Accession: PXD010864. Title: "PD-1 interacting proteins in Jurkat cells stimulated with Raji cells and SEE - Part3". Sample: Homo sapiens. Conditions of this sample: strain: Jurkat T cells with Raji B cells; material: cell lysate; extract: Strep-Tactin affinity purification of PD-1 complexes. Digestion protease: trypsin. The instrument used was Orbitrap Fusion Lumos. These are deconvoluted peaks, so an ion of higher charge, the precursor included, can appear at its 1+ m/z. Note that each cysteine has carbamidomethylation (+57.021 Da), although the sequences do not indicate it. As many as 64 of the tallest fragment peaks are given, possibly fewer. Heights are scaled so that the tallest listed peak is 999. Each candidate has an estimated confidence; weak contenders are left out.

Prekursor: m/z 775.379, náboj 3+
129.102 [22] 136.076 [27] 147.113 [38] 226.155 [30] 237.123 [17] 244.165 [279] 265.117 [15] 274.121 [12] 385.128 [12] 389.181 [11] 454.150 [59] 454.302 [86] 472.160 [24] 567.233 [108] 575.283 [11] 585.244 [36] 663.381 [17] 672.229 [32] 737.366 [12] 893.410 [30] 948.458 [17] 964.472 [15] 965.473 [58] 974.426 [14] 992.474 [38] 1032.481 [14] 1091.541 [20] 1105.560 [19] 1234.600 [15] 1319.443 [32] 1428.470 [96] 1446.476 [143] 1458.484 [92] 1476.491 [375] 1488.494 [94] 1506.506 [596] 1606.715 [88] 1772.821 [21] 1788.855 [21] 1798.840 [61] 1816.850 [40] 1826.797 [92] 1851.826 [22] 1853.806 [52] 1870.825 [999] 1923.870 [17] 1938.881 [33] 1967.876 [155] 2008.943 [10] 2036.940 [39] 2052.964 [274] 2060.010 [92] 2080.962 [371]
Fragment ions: none
First choice: no reliable match